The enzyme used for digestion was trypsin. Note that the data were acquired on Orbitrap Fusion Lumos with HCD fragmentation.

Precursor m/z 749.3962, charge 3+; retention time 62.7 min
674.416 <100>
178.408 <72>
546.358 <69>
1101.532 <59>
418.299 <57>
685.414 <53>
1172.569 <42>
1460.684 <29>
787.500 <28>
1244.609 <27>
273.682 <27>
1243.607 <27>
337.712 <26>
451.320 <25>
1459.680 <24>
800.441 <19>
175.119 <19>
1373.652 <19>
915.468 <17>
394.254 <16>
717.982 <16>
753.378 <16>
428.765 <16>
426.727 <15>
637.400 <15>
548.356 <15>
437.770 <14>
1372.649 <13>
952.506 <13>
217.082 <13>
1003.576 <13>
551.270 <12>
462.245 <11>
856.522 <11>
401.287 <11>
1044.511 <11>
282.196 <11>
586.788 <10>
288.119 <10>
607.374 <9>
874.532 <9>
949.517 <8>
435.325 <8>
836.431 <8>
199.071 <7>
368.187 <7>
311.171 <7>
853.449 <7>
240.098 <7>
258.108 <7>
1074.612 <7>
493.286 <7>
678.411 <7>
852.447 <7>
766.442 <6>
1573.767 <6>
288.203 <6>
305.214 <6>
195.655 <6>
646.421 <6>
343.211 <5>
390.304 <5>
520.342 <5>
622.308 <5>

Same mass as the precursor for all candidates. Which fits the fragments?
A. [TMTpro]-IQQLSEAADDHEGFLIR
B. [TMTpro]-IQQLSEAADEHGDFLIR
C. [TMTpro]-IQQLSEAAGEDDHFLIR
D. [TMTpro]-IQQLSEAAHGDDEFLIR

Candidate C.

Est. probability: 0.99
Assignments: {"175.119": "y1+", "288.203": "y2+", "401.287": "y3+", "548.356": "y4+", "685.414": "y5+", "343.211": "y5++", "800.441": "y6+", "915.468": "y7+", "1044.511": "y8+", "1101.532": "y9+", "551.270": "y9++", "1172.569": "y10+", "586.788": "y10++", "1243.607": "y11+", "622.308": "y11++", "1372.649": "y12+", "1459.680": "y13+", "418.299": "b1+", "546.358": "b2+", "674.416": "b3+", "787.500": "b4+", "874.532": "b5+", "1003.576": "b6+", "1074.612": "b7+", "856.522": "b5-H2O+", "390.304": "a1+", "646.421": "a3+", "199.071": "int(SE-H2O)", "217.082": "int(SE)", "240.098": "int(AGE-H2O)", "258.108": "int(AGE)", "288.119": "int(SEA)", "305.214": "whole tag", "1244.609": "y11+ isotope", "1373.652": "y12+ isotope", "1460.684": "y13+ isotope"}